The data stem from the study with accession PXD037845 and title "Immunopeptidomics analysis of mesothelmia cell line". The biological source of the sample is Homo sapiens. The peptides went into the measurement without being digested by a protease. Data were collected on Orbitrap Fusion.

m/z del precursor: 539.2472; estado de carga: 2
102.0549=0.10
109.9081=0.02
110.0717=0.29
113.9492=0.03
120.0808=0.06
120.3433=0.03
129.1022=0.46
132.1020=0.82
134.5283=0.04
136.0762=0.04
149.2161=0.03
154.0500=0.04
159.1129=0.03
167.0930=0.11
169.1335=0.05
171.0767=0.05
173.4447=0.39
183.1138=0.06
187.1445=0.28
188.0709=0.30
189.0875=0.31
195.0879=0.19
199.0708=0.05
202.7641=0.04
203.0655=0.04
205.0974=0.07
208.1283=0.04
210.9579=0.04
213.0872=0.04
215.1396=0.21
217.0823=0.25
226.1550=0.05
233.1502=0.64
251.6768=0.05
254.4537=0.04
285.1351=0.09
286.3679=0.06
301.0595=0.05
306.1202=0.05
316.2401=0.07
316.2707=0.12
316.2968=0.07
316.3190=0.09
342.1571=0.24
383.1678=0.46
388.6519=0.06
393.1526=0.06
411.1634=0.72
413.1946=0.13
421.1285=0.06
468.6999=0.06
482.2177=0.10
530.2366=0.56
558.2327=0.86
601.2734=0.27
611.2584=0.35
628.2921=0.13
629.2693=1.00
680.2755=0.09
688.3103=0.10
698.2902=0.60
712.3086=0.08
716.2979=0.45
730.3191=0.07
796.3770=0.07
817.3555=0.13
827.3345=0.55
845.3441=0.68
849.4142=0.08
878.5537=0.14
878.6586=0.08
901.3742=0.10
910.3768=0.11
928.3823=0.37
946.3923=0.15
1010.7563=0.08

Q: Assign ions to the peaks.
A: 132.1020 y1+ +I, 233.1502 y2+ +T, 217.0823 b2+ +SE, 411.1634 b4+ +GH, 558.2327 b5+ +F, 629.2693 b6+ +A, 716.2979 b7+ +S, 845.3441 b8+ +E, 946.3923 b9+ +T, 215.1396 y2-H2O+, 199.0708 b2-H2O+, 393.1526 b4-H2O+, 611.2584 b6-H2O+, 698.2902 b7-H2O+, 827.3345 b8-H2O+, 928.3823 b9-H2O+, 189.0875 a2+, 383.1678 a4+, 601.2734 a6+, 688.3103 a7+, 530.2366 parent-H2O++, 167.0930 internal-GH-CO, 195.0879 internal-GH, 285.1351 internal-HF, 342.1571 internal-GHF, 413.1946 internal-GHFA, 102.0549 immonium E, 110.0717 immonium H, 120.0808 immonium F

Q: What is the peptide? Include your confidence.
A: SEGHFASETI (99%)